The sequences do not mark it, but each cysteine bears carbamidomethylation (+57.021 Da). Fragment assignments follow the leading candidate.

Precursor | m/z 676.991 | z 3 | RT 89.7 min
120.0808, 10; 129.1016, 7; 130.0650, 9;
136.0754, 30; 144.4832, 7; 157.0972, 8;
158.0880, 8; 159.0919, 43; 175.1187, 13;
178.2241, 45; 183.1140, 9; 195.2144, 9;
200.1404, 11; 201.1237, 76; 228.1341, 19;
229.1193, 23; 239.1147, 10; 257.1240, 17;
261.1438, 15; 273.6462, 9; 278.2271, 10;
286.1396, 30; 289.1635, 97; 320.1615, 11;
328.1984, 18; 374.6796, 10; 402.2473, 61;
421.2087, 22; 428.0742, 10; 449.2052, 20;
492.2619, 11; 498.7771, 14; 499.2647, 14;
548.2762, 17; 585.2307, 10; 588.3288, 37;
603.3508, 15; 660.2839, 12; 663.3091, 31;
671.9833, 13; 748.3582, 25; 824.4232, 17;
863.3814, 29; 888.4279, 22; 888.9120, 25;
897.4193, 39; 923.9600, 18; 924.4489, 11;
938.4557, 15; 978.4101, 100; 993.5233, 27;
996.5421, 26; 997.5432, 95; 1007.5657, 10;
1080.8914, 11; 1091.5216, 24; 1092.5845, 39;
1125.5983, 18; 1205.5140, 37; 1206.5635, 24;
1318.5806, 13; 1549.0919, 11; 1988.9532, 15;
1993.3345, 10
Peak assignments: y1 +R (175.1187) | y3 +GG (289.1635) | y4 +I (402.2473) | y5 +W (588.3288) | y6 +C (748.3582) | y6(2+) (374.6796) | y7 +D (863.3814) | y8 +D (978.4101) | b2 +DL (229.1193) | b3 +G (286.1396) | b4 +Y (449.2052) | b5 +V (548.2762) | b7 +YL (824.4232) | b8 +N (938.4557) | a2 (201.1237) | a4 (421.2087) | internal-LN-CO (200.1404) | internal-LN (228.1341) | internal-GYV (320.1615) | imm Y (136.0754) | imm W (159.0919)
Proposed peptide: DLGYVYLNIDDCWIGGR (99%)
Modified residues: only the fixed ones; Chemical formula: C91H133N23O28S; Calculated monoisotopic mass: 2027.9411 Da; Share of listed intensity explained: 47%; Source protein: Alpha-N-acetylgalactosaminidase (Naga, Q9QWR8); Protein positions: 69-85; Taxon: Mus musculus; Neutral mass: 2027.951 Da; Stretches of unproven order: D1-L2, Y6-L7

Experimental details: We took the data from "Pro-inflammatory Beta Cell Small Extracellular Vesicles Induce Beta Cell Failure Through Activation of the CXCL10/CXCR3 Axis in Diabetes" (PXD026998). The material is from Mus musculus. Sample details: strain: MIN6; material: small extracellular vesicles from beta cells. The proteins were cleaved with trypsin. MS2 spectra: HCD, acquired on Orbitrap Fusion Lumos.